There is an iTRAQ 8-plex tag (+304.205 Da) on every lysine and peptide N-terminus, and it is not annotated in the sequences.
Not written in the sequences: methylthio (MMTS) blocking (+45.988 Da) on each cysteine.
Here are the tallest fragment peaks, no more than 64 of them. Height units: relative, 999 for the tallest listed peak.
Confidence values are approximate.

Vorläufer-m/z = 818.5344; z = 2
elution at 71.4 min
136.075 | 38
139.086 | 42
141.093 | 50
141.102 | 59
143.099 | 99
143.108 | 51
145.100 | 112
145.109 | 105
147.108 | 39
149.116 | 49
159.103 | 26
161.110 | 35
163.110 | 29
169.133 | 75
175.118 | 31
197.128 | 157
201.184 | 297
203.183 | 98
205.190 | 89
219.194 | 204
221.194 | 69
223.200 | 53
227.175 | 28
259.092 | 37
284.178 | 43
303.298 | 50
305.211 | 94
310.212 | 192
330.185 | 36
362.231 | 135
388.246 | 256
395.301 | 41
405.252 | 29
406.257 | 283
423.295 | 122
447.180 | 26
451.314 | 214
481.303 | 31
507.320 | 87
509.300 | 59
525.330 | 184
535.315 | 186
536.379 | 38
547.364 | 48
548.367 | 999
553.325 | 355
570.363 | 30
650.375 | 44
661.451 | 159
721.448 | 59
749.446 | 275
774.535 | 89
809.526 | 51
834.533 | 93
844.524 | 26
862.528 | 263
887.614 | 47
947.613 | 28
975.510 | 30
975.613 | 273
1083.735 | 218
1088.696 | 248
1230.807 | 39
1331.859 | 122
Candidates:
  TFPVILLPK: confident
PTMs: only the fixed ones
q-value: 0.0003
Precursor neutral mass: 1635.054 Da
Order taken from the database: none
Matched peaks:
136.075 | 38 <unknown>
139.086 | 42 <unknown>
141.093 | 50 <unknown>
141.102 | 59 <unknown>
143.099 | 99 <unknown>
143.108 | 51 <unknown>
145.100 | 112 <unknown>
145.109 | 105 <unknown>
147.108 | 39 <unknown>
149.116 | 49 <unknown>
159.103 | 26 <unknown>
161.110 | 35 <unknown>
163.110 | 29 <unknown>
169.133 | 75 <int PV-CO>
175.118 | 31 <unknown>
197.128 | 157 <int PV>
201.184 | 297 <unknown>
203.183 | 98 <unknown>
205.190 | 89 <unknown>
219.194 | 204 <unknown>
221.194 | 69 <unknown>
223.200 | 53 <unknown>
227.175 | 28 <int IL>
259.092 | 37 <unknown>
284.178 | 43 <unknown>
303.298 | 50 <unknown>
305.211 | 94 <tag ion>
310.212 | 192 <int PVI>
330.185 | 36 <unknown>
362.231 | 135 <unknown>
388.246 | 256 <unknown>
395.301 | 41 <unknown>
405.252 | 29 <unknown>
406.257 | 283 <b1>
423.295 | 122 <int PVIL>
447.180 | 26 <unknown>
451.314 | 214 <y1>
481.303 | 31 <unknown>
507.320 | 87 <unknown>
509.300 | 59 <unknown>
525.330 | 184 <a2>
535.315 | 186 <b2-H2O>
536.379 | 38 <int PVILL>
547.364 | 48 <unknown>
548.367 | 999 <y2>
553.325 | 355 <b2>
570.363 | 30 <unknown>
650.375 | 44 <b3>
661.451 | 159 <y3>
721.448 | 59 <a4>
749.446 | 275 <b4>
774.535 | 89 <y4>
809.526 | 51 <prec-H2O²⁺>
834.533 | 93 <a5>
844.524 | 26 <b5-H2O>
862.528 | 263 <b5>
887.614 | 47 <y5>
947.613 | 28 <a6>
975.510 | 30 <unknown>
975.613 | 273 <b6>
1083.735 | 218 <y7>
1088.696 | 248 <b7>
1230.807 | 39 <y8>
1331.859 | 122 <unknown>

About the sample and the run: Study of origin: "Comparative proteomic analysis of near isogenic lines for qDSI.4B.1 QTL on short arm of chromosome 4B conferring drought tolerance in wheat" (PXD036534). The material is from Triticum aestivum. Sample conditions: strain: near-isogenic line pair qDSI.4B.1-8; material: flag leaf; time: 7 days after anthesis; fraction: 8. Proteins were digested with trypsin. The mass spectrometer was Q Exactive HF.